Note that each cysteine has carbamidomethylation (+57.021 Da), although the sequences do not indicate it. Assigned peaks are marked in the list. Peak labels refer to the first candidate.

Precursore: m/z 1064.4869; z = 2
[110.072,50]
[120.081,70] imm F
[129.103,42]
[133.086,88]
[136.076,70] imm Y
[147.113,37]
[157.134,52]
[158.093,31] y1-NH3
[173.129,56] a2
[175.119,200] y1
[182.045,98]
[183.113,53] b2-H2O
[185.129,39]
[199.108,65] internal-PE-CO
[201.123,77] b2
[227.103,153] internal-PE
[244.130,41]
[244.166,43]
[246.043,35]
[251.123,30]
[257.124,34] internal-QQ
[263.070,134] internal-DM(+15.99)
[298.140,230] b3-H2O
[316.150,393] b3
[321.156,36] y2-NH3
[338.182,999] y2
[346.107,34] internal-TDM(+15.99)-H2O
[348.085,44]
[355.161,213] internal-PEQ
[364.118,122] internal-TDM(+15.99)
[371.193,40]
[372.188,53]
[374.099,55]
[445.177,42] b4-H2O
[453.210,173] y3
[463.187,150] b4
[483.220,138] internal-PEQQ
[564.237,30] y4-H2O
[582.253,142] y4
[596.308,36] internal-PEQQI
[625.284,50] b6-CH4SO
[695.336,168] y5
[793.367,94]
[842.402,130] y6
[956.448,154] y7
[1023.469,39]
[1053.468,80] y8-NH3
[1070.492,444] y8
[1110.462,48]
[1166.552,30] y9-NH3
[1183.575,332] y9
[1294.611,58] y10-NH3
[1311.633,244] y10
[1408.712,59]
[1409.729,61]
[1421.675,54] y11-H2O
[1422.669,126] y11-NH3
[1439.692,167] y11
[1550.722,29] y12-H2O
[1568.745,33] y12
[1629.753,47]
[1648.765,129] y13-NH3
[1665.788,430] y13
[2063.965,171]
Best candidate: VTDM(+15.99)PEQQINNFLEDYR, 99%
PTMs: oxidation on M4
Chemical formula: C91H138N24O33S
Theoretical neutral mass: 2126.9579 Da
Mass error: +0.6 ppm
Intensity explained: 83%
Backbone bonds with an ion: 15 of 16
Measured neutral mass: 2126.959 Da

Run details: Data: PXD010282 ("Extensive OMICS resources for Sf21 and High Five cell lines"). The study covers Spodoptera frugiperda and Trichoplusia ni. Conditions of this sample: strain: Sf21; material: cells; extract: tryptic peptides, high pH reversed-phase prefractionated; method: MaxQuant Andromeda peak list, HCD FTMS. The peptides come from proteins digested with trypsin. These are deconvoluted peaks, so an ion of higher charge, the precursor included, can appear at its 1+ m/z.